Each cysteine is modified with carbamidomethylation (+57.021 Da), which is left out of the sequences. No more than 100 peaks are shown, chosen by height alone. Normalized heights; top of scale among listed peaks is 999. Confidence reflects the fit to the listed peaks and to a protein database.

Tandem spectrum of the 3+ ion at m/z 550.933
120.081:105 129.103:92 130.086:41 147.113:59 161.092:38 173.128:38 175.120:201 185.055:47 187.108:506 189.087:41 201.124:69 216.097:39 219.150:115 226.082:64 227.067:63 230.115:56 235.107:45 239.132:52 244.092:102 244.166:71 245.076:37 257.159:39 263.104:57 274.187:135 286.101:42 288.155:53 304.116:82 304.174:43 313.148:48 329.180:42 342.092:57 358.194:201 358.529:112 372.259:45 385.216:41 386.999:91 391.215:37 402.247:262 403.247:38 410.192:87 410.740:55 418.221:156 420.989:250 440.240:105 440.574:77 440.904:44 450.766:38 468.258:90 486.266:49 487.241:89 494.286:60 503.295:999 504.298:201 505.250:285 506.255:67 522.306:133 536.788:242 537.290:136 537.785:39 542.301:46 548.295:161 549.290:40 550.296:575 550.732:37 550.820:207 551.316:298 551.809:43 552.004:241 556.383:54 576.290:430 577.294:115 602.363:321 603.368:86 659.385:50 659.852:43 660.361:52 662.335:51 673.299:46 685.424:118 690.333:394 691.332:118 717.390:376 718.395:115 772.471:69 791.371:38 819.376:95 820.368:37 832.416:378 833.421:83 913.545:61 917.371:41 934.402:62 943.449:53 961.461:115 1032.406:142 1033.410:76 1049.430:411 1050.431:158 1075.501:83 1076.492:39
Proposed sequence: RFNSANEDN[Deamidated]VTQVR, 99%
Modifications: deamidation on N9
Elemental formula: C67H107N23O26
Bond coverage: 12 of 13
Precursor neutral mass: 1649.777 Da
Residues the ladder does not order: R1-F2
Peak annotations: F immonium at 120.08 | int(VT-CO) at 173.13 | y1 at 175.12 | int(VT) at 201.12 | int(NE-CO) at 216.10 | int(NE-H2O) at 226.08 | int(ED-H2O) at 227.07 | int(TQ) at 230.12 | int(NE) at 244.09 | int(ED) at 245.08 | y2-NH3 at 257.16 | y2 at 274.19 | b2 at 304.17 | int(VTQ) at 329.18 | y3-NH3 at 385.22 | y3 at 402.25 | y3 isotope at 403.25 | b7++ at 410.19 | b3 at 418.22 | y4-NH3 at 486.27 | b4-H2O at 487.24 | y4 at 503.30 | y4 isotope at 504.30 | b4 at 505.25 | b4 isotope at 506.26 | a5 at 548.30 | b5 at 576.29 | b5 isotope at 577.29 | y5 at 602.36 | y5 isotope at 603.37 | a6 at 662.34 | b6 at 690.33 | b6 isotope at 691.33 | y6 at 717.39 | y6 isotope at 718.40 | b7 at 819.38 | y7 at 832.42 | y7 isotope at 833.42 | b8-NH3 at 917.37 | b8 at 934.40 | y8-H2O at 943.45 | y8 at 961.46 | b9-NH3 at 1032.41 | b9-NH3 isotope at 1033.41 | b9 at 1049.43 | b9 isotope at 1050.43 | y9 at 1075.50

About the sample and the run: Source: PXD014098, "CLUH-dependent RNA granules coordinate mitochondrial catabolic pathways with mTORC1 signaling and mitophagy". The sample was obtained from Mus musculus. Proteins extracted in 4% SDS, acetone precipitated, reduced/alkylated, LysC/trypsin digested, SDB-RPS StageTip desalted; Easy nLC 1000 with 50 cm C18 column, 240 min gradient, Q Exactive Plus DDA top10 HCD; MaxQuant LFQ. Sample details: material: primary hepatocytes; genotype: liver-specific Cluh knockout. The proteins had been digested by trypsin. Peptide fragmentation: HCD.